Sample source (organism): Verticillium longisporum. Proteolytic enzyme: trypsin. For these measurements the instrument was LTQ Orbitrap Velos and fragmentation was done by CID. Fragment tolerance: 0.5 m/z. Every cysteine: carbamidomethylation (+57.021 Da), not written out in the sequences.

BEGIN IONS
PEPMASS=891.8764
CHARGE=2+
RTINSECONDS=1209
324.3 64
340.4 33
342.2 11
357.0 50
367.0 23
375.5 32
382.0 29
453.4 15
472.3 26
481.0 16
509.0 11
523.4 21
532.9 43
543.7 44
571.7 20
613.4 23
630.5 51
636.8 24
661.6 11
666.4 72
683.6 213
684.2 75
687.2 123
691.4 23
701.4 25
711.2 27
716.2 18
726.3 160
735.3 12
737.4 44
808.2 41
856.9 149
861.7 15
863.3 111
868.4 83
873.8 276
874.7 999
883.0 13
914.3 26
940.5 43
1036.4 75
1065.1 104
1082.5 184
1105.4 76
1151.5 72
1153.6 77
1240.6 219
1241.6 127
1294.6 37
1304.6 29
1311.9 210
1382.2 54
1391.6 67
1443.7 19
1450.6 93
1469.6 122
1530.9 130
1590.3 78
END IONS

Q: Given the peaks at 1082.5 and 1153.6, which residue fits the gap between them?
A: Difference 71.1, in line with alanine (A) (residue mass 71.0).

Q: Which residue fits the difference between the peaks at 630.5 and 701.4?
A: The gap is 70.9, which matches alanine (A), residue mass 71.0.

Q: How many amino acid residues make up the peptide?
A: 17 residues long.

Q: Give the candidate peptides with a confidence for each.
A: AQNSAASACNFDGNAER
Match probability: 0.99
Alternatives: none found

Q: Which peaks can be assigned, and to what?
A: 375.5 -> y3, 532.9 -> y9-H2O(2+), 613.4 -> b7-NH3, 630.5 -> b7, 701.4 -> b8, 726.3 -> y14-H2O(2+), 1082.5 -> y9, 1153.6 -> y10, 1240.6 -> y11, 1241.6 -> y11 13C, 1391.6 -> b14-NH3, 1469.6 -> y14

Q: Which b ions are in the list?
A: b7 and b8.